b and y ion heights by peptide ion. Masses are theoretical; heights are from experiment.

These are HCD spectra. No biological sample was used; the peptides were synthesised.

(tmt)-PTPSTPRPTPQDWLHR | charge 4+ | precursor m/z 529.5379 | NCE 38
156.593 | 7 = y2++
175.119 | 78 = y1
213.135 | 6 = y3++
306.174 | 7 = y4++
312.178 | 61 = y2
425.262 | 79 = y3
428.271 | 57 = b2
476.243 | 5 = y7++
483.782 | 17 = b7++
582.832 | 100 = b9++
611.341 | 53 = y4
612.355 | 32 = b4
631.359 | 4 = b10++
695.388 | 19 = b11++
701.871 | 13 = y11++
713.403 | 10 = b5
726.368 | 41 = y5
752.394 | 7 = y12++
752.901 | 82 = b12++
795.910 | 6 = y13++
844.437 | 5 = y14++
845.941 | 7 = b13++
854.427 | 8 = y6
902.483 | 4 = b14++
1149.580 | 3 = y9

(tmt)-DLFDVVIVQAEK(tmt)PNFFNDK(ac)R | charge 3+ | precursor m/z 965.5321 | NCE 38
175.119 | 18 = y1
345.224 | 100 = y2
458.281 | 21 = b2
460.251 | 5 = y3
574.294 | 4 = y4
605.350 | 15 = b3
718.896 | 20 = y9++
720.377 | 77 = b4
721.363 | 24 = y5
783.417 | 5 = y10++
818.936 | 7 = y11++
819.445 | 53 = b5
868.431 | 5 = y6
882.965 | 9 = y12++
908.535 | 24 = b12++
918.513 | 58 = b6
932.499 | 9 = y13++
982.474 | 4 = y7
989.041 | 6 = y14++
1014.083 | 5 = b14++
1031.597 | 27 = b7
1038.576 | 4 = y15++
1079.527 | 44 = y8
1087.617 | 3 = b15++
1088.110 | 9 = y16++
1130.666 | 12 = b8
1145.623 | 3 = y17++
1161.151 | 2 = b16++
1219.157 | 3 = y18++
1258.724 | 3 = b9
1275.700 | 9 = y19++
1329.762 | 2 = b10
1360.739 | 3 = b19++
1436.785 | 4 = y9
1458.804 | 2 = b11
1565.827 | 3 = y10
1636.865 | 4 = y11
1764.923 | 2 = y12

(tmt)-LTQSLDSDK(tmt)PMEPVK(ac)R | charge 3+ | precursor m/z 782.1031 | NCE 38
175.119 | 49 = y1
343.254 | 33 = b1
345.224 | 4 = y2
444.293 | 15 = y3
541.346 | 59 = y4
572.361 | 14 = b3
628.373 | 100 = y8++
659.393 | 15 = b4
670.388 | 3 = y5
685.887 | 6 = y9++
723.914 | 21 = b9++
729.403 | 36 = y10++
772.477 | 10 = b5
786.916 | 4 = y11++
801.429 | 5 = y6
837.960 | 8 = b11++
886.974 | 8 = y13++
887.504 | 28 = b6
898.482 | 38 = y7
902.482 | 21 = b12++
951.004 | 8 = y14++
974.536 | 4 = b7
1000.542 | 6 = b14++
1001.527 | 11 = y15++
1085.595 | 10 = b15++
1089.562 | 30 = b8
1255.739 | 4 = y8

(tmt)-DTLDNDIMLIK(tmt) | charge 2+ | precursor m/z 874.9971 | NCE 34
345.197 | 42 = b1
376.276 | 100 = y1
446.245 | 28 = b2
489.360 | 45 = y2
559.329 | 19 = b3
602.444 | 34 = y3
674.356 | 73 = b4
733.484 | 31 = y4
788.399 | 10 = b5
846.568 | 43 = y5
903.426 | 87 = b6
961.595 | 8 = y6
1016.510 | 31 = b7
1075.638 | 34 = y7
1147.550 | 33 = b8
1190.665 | 12 = y8
1260.634 | 29 = b9
1303.749 | 5 = y9
1373.718 | 19 = b10
1404.797 | 9 = y10

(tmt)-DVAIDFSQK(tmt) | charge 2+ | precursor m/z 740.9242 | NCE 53
345.197 | 100 = b1
376.276 | 7 = y1
444.266 | 29 = b2
504.334 | 2 = y2
515.303 | 20 = b3
591.366 | 2 = y3
628.387 | 2 = b4
738.435 | 1 = y4
743.414 | 8 = b5